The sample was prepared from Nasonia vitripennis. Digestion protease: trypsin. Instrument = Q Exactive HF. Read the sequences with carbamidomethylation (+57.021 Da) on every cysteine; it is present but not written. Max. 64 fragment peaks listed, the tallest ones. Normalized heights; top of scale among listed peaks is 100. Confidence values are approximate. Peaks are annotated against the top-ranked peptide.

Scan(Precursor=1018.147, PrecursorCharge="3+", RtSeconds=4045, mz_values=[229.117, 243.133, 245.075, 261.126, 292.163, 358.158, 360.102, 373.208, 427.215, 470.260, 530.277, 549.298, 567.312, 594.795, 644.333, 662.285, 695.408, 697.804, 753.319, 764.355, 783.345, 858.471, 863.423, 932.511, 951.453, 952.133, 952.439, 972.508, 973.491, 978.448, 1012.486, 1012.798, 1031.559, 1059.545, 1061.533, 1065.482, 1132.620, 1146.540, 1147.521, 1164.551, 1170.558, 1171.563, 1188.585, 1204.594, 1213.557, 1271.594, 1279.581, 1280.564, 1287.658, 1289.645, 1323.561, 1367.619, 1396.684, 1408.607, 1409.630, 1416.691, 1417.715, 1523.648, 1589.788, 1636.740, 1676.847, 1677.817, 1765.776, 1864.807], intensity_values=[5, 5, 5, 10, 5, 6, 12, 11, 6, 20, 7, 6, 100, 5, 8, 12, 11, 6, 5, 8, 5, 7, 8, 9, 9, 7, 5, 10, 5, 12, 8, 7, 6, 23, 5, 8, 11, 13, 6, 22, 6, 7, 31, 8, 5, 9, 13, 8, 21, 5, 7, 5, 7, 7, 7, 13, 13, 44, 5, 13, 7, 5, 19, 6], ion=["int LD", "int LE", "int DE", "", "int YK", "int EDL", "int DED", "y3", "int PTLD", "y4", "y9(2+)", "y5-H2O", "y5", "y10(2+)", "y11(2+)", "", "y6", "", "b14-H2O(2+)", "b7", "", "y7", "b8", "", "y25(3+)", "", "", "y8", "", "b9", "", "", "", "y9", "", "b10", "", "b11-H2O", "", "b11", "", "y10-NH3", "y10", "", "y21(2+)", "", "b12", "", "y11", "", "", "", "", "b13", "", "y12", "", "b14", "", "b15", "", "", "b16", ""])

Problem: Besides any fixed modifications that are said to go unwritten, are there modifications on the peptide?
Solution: Modified: yes (acetylation on the N-terminus).

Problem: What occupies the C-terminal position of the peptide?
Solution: Lysine (K)

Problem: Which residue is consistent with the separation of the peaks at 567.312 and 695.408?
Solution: They sit 128.096 apart, and that matches lysine (K) (residue mass 128.095).

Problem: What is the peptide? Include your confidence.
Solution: [Acetyl]-SAPTLDHVDSVDEDLEVESNYKPPPEK
How sure: near certain